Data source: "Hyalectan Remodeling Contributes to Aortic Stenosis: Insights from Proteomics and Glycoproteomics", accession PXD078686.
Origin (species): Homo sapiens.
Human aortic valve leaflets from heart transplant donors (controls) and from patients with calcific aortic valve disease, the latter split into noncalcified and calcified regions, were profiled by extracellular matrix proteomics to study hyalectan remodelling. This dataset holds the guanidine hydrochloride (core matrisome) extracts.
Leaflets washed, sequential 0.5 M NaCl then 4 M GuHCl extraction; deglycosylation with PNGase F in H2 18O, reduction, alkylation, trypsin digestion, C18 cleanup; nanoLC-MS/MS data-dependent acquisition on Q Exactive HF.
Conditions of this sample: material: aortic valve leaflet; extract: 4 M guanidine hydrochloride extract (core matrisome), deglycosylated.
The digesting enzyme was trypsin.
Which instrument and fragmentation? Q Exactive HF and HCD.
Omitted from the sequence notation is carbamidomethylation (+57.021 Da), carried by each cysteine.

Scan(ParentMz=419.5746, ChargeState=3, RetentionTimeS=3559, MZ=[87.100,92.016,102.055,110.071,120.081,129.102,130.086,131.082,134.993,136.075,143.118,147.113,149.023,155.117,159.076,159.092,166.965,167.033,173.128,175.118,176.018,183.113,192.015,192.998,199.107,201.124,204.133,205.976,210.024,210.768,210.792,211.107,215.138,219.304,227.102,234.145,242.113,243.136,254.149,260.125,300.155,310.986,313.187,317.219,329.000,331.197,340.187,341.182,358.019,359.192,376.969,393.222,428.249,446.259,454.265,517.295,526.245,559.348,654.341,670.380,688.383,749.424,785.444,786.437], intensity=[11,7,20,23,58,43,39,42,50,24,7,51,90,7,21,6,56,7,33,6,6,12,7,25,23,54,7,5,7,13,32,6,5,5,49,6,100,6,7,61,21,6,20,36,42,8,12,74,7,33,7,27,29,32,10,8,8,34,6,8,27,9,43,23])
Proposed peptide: SATVIPEIEGIK
Estimated confidence: firm
Mods: none
Molecular formula: C56H97N13O19
Calculated mass: 1255.7024 Da
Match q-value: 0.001
Protein match: Versican core protein (VCAN, P13611)
Position in protein: 2699-2710
Precursor neutral mass: 1255.702 Da
Fragment assignments:
147.11 → y1
317.22 → y3
446.26 → y4
559.35 → y5
688.38 → y6
785.44 → y7
393.22 → y7²⁺
159.08 → b2
260.13 → b3
359.19 → b4
129.10 → y1-H2O
130.09 → y1-NH3
428.25 → y4-H2O
670.38 → y6-H2O
242.11 → b3-H2O
341.18 → b4-H2O
454.27 → b5-H2O
131.08 → a2
331.20 → a4
173.13 → internal TV-CO
183.11 → internal TV-H2O
199.11 → internal PE-CO
201.12 → internal TV
215.14 → internal EI-CO
227.10 → internal PE
243.14 → internal EI
300.16 → internal IEG
340.19 → internal IPE
102.06 → imm(E)